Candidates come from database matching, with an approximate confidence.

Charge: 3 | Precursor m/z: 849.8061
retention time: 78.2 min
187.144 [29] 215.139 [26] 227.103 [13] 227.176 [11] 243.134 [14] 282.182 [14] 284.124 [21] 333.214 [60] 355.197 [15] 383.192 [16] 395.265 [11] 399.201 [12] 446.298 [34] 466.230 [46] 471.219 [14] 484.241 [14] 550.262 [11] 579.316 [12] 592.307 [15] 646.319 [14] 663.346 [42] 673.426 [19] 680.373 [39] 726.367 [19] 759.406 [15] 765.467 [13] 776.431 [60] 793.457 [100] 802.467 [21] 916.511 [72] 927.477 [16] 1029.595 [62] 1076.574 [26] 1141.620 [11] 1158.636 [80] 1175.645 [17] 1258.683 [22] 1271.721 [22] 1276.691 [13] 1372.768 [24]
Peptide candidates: {"IGNNPIAIPEGVTIEINENIISVK": "confident, 99%"}
Mods: none
Precursor error: +0.4 ppm
Bonds covered: 13 of 23
Measured neutral mass: 2546.396 Da
Annotation:
- b8, 793.457
- y10, 1158.636
- y8, 916.511
- y9, 1029.595
- y3, 333.214
- b8-NH3, 776.431
- b7-NH3, 663.346
- b7, 680.373
- y4, 446.298
- y4-NH3^2, 215.139
- b11, 1076.574
- y12, 1372.768
- y11, 1271.721
- b13-H2O, 1258.683
- internal PEG, 284.124
- y7, 802.467
- y6, 673.426
- b12, 1175.645
- internal PEGV, 383.192
- b6-NH3, 592.307
- internal PIA, 282.182
- internal INEN, 471.219
- internal IE, 243.134
- internal PEGVT, 484.241
- b13, 1276.691
- internal PE, 227.103
- a8, 765.467
- b4, 399.201
- internal II, 227.176
- internal PIAI, 395.265
- y10-NH3, 1141.620

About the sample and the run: The sample originates from Maribacter sp. MAR_2009_72. Sample details: strain: MAR_2009_72 (DSM 29384); material: cells; medium: HaHa_100V with 0.3 g/L casamino acids; treatment: galactose; dose: 2 g/L; time: harvest at OD600 0.25. Digestion enzyme: trypsin. How were the spectra acquired? On Q Exactive HF, using HCD.